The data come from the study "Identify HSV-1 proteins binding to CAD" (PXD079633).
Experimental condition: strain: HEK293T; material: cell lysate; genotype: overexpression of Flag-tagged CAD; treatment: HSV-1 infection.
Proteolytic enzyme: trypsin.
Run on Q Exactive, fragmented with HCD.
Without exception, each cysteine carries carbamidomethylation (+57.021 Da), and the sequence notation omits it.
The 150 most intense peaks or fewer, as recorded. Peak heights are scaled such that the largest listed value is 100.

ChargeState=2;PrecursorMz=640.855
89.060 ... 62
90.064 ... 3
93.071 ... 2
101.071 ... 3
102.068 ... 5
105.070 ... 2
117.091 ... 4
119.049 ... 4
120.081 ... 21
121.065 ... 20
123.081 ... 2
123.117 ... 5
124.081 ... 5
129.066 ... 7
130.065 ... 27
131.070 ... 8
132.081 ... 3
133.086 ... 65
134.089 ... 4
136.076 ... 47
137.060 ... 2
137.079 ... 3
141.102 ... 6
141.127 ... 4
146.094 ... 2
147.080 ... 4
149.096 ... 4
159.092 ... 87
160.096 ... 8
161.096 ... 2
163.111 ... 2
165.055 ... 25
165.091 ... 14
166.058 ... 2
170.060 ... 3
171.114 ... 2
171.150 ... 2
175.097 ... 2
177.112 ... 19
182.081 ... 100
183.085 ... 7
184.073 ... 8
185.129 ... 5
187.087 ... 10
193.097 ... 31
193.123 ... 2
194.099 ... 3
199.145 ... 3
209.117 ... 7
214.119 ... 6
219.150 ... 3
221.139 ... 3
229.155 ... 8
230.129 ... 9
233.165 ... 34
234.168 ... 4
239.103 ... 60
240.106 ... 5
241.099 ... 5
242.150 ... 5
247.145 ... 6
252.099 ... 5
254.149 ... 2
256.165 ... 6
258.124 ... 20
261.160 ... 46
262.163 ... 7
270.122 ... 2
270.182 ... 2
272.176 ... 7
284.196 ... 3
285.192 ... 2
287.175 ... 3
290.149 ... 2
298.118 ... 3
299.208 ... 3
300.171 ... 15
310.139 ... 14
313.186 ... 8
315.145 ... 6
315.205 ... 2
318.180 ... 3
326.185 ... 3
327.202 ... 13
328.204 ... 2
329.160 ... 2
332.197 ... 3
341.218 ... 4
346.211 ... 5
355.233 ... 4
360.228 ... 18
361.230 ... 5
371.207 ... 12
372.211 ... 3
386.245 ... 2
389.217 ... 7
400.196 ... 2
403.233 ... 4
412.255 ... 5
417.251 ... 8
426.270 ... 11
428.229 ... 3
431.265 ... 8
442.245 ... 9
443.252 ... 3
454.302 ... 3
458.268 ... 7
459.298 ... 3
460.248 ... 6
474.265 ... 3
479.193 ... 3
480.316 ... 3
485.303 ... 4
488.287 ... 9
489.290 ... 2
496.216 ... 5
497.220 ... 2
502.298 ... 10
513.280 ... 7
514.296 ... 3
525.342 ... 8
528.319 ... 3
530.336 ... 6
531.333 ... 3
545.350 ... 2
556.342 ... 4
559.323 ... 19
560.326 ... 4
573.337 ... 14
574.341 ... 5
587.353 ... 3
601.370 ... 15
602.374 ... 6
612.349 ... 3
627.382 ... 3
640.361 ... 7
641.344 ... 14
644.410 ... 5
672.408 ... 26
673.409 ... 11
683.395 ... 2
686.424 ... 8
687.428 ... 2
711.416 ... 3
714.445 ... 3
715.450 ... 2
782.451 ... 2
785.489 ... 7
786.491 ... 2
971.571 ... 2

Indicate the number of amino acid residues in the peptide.
The peptide has 12 residues.

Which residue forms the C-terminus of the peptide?
Y (tyrosine).

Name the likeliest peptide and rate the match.
IFVVAAALWAGY
Posterior probability: 99%

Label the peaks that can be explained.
{"101.071": "AG-28 internal", "120.081": "immonium F", "129.066": "AG internal", "136.076": "immonium Y", "137.079": "immonium Y 13C", "159.092": "immonium W", "160.096": "immonium W 13C", "171.114": "VA internal", "171.150": "VV-28 internal", "182.081": "y1", "183.085": "y1 13C", "185.129": "AL internal", "199.145": "VV internal", "214.119": "AAA internal", "219.150": "FV-28 internal", "230.129": "WA-28 internal", "233.165": "a2", "234.168": "a2 13C", "239.103": "y2", "240.106": "y2 13C", "242.150": "VAA internal", "247.145": "FV internal", "256.165": "AAL internal", "258.124": "WA internal", "261.160": "b2", "262.163": "b2 13C", "270.182": "VVA internal", "272.176": "LW-28 internal", "300.171": "LW internal", "310.139": "y3", "313.186": "VAAA internal", "315.145": "WAG internal", "327.202": "AAAL internal", "328.204": "AAAL internal 13C", "341.218": "VVAA internal", "346.211": "FVV internal", "360.228": "b3", "361.230": "b3 13C", "371.207": "ALW internal", "372.211": "ALW internal 13C", "417.251": "FVVA internal", "428.229": "LWAG internal", "442.245": "AALW internal", "443.252": "AALW internal 13C", "459.298": "b4", "496.216": "y4", "497.220": "y4 13C", "530.336": "b5", "601.370": "b6", "602.374": "b6 13C", "644.410": "a7", "672.408": "b7", "673.409": "b7 13C", "785.489": "b8", "786.491": "b8 13C", "971.571": "b9"}

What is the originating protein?
Multifunctional protein CAD (CAD, P27708), residues 810 to 821.

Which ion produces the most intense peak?
At m/z 182.081 the ion is y1, which denotes the last residue (Y), charge 1+.